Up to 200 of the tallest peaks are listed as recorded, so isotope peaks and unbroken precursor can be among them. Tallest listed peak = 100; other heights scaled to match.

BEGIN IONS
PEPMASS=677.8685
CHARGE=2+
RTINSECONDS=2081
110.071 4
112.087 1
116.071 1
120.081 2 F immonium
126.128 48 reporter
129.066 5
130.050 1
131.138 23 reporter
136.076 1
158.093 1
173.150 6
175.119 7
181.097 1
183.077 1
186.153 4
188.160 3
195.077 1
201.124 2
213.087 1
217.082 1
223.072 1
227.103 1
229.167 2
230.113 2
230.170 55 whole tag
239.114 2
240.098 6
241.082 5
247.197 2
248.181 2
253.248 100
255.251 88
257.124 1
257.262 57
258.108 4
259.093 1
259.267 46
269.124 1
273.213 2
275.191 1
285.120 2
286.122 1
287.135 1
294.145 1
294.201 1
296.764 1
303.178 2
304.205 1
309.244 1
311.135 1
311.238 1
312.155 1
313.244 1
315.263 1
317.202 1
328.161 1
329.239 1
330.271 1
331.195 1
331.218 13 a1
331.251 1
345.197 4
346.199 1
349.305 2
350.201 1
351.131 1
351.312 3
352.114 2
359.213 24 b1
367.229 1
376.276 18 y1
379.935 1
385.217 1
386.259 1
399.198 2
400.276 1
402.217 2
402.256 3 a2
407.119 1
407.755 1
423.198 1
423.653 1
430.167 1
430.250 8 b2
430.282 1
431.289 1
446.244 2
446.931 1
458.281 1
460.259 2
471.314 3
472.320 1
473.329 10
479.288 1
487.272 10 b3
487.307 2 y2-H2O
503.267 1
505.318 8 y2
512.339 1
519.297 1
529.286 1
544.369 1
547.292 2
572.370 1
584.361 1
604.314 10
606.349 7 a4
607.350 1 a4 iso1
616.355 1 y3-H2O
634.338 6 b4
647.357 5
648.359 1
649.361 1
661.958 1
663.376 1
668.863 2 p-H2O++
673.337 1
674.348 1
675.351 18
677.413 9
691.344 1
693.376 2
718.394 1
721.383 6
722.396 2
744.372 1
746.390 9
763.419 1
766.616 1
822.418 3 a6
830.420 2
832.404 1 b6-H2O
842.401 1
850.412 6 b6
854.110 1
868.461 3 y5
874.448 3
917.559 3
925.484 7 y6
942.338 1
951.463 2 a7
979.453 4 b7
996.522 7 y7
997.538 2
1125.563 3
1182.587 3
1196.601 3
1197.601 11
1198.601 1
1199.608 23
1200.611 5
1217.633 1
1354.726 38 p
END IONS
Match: (tmt)-EAGFSEEK(tmt), confident, 99%
Modified residues: a TMT 6/10/11-plex tag on the N-terminus and a TMT 6/10/11-plex tag on K8
Calculated mass: 1353.7182 Da
Error: +3.1 ppm
Explained intensity: 34%
Bond coverage: 6 of 7
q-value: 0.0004
Observed mass: 1353.722 Da
Stretches of unproven order: S5-E6

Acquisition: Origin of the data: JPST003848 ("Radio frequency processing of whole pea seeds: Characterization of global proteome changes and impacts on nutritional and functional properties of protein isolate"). Taxon: Lathyrus oleraceus subsp. oleraceus. Sample details: material: seed protein isolate. Digestion enzyme: trypsin. MS/MS acquired on Q Exactive.